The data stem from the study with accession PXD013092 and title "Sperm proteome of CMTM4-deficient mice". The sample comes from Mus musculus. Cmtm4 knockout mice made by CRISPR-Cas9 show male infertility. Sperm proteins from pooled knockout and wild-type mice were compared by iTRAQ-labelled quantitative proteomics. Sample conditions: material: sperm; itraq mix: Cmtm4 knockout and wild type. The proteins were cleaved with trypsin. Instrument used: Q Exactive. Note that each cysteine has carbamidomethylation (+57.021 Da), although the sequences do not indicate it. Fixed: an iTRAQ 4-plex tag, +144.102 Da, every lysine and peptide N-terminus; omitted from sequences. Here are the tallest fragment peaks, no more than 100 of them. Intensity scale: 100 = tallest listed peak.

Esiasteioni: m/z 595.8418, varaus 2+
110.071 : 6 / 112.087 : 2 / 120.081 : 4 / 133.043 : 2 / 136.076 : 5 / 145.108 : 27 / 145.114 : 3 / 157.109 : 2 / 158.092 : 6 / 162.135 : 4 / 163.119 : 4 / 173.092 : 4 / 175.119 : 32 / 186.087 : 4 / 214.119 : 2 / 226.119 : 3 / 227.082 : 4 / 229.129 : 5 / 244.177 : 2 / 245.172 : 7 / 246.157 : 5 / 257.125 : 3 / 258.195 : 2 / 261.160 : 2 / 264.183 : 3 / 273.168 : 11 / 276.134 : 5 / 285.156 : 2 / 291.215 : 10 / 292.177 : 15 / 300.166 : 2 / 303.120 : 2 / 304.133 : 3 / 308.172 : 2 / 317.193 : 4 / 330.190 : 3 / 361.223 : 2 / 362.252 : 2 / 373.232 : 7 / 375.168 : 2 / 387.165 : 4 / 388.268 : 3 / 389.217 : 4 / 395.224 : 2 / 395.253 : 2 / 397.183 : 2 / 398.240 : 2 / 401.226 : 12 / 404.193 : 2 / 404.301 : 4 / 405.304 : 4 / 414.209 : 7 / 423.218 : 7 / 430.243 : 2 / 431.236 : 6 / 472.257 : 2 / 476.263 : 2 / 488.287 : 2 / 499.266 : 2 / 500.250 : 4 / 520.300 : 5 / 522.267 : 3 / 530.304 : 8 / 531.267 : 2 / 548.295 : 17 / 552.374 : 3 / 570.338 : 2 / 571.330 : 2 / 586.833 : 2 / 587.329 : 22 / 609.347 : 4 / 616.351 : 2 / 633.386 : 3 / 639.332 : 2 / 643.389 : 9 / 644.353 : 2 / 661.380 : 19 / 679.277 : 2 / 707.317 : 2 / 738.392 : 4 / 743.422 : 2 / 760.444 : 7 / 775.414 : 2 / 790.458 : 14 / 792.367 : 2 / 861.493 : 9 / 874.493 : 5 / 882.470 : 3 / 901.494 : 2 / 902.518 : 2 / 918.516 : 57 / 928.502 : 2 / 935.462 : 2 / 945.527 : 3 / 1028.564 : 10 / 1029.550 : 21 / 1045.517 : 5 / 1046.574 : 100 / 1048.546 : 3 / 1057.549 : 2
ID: QGAFLVNAAR
Posterior probability: 0.99
PTMs: only the fixed ones
Chemical formula: C50[13C]3H87N16[15N]O14
Mass error: +0.1 ppm
Explained intensity: 54%
Source protein: C-terminal-binding protein 2 (Ctbp2, P56546)
Fragment annotation: 112.087 Imm-R-NH3, 120.081 Imm-F, 145.108 tag ion, 157.109 y1-H2O, 158.092 y1-NH3, 175.119 y1, 186.087 internal-NA, 214.119 internal-VN, 229.129 y2-NH3, 245.172 a1, 246.157 y2, 257.125 internal-NAA, 261.160 internal-FL, 273.168 b1, 276.134 internal-GAF, 285.156 internal-VNA, 300.166 y3-NH3, 317.193 y3, 330.190 b2, 373.232 a3, 389.217 internal-GAFL, 398.240 internal-LVNA, 401.226 b3, 414.209 y4-NH3, 431.236 y4, 520.300 a4, 530.304 y5, 531.267 b4-NH3, 548.295 b4, 586.833 prec-H2O^2, 587.329 prec-NH3^2, 633.386 a5, 643.389 y6, 644.353 b5-NH3, 661.380 b5, 743.422 b6-NH3, 760.444 b6, 790.458 y7, 861.493 y8, 874.493 b7, 901.494 y9-NH3, 918.516 y9, 928.502 b8-NH3, 945.527 b8